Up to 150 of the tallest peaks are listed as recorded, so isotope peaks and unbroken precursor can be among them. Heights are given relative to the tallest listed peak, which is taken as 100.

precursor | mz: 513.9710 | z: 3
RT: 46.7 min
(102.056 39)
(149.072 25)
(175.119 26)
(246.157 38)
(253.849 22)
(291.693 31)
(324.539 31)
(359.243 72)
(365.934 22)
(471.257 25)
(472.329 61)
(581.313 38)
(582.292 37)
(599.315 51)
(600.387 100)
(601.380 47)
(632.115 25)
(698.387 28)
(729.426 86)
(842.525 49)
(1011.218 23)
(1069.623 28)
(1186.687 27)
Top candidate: TGVNVGAVLEQIIAR (0.99)
Modifications: none | Formula: C67H118N20O21 | Precursor mass error: +8.5 ppm | Explained intensity: 73% | From protein: Elongation factor 4 (lepA, A0A4P6HY67) | Precursor neutral mass: 1538.891 Da | Residues the ladder does not order: T1-V5, G6-A7
What each peak is:
immonium E: 102.06
y1: 175.12
y2: 246.16
y3: 359.24
b5: 471.26
y4: 472.33
b7-H2O: 581.31
b7-NH3: 582.29
b7: 599.32
y5: 600.39
b8: 698.39
y6: 729.43
y7: 842.53
y10: 1069.62

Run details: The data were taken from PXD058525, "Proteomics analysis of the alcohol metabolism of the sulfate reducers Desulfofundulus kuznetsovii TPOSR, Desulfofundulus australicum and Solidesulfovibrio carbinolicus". Recorded for this sample: material: cells; genotype: wild type; treatment: electron donor: ethanol; dose: 20 mM; medium: sulfate basal medium with cobalt and vitamin B12; time: mid-exponential phase. Digest: trypsin. The instrument in this experiment was Orbitrap Exploris 480; ions were fragmented by HCD.